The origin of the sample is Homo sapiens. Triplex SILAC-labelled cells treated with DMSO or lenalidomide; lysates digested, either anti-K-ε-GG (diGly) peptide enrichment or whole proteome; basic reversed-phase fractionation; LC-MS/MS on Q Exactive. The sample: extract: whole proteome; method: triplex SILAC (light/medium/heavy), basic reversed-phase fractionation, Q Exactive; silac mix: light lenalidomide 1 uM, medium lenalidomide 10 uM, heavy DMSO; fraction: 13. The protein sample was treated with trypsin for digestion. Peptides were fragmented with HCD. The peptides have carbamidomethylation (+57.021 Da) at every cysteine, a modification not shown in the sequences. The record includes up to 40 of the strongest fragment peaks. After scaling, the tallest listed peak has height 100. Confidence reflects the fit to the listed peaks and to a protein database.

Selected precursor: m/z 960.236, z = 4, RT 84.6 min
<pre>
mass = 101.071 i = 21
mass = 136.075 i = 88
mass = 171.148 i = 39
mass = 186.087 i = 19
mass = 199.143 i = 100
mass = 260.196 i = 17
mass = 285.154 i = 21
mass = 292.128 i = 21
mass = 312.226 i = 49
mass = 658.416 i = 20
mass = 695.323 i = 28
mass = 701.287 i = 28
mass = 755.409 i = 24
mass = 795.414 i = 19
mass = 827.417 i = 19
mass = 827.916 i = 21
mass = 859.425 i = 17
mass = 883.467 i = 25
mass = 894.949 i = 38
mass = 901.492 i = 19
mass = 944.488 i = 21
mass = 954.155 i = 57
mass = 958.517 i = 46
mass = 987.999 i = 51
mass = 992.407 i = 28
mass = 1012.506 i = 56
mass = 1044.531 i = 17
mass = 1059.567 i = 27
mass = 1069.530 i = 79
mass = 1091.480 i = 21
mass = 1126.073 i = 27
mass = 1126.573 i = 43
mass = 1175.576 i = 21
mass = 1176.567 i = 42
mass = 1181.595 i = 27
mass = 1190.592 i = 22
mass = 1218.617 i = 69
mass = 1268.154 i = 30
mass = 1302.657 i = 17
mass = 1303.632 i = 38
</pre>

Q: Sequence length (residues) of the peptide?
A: It contains 36 residues.

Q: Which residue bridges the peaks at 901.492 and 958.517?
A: The gap amounts to 57.025; the matching residue is glycine (G) at residue mass 57.021.

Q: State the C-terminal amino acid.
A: K, that is, lysine.

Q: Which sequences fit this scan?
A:
- VVLPCSVQEYQVGQLYSVAEASKNETGGGEGIEVLK (prob. 0.99)

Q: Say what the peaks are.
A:
imm(Q) 101.071
imm(Y) 136.075
a2 171.148
internal GQ 186.087
b2 199.143
y2 260.196
internal QVG 285.154
internal YQ 292.128
b3 312.226
y6 658.416
internal PCSVQE 701.287
b7 755.409
y17 2+ 859.425
b8 883.467
y18 2+ 894.949
y9 901.492
y19 2+ 944.488
y10 958.517
y20 2+ 987.999
b9 1012.506
y11 1059.567
y21 2+ 1069.530
y22 2+ 1126.073
y22 2+ iso1 1126.573
b10 1175.576
y23-NH3 2+ 1181.595
y24 2+ 1218.617
y25 2+ 1268.154
y13 1302.657
b11 1303.632

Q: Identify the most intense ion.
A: The ion b2 gives the peak at m/z 199.143; it corresponds to the first 2 residues (VV), charge 1+.

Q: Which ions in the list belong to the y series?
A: y2, y6, y9, y10, y11, y13, y17, y18, y19, y20, y21, y22, y24 and y25.

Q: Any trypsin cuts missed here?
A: Uncut after K23; total 1.

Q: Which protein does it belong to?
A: Phosphatidylinositol transfer protein beta isoform (PITPNB, P48739), residues 9 to 44.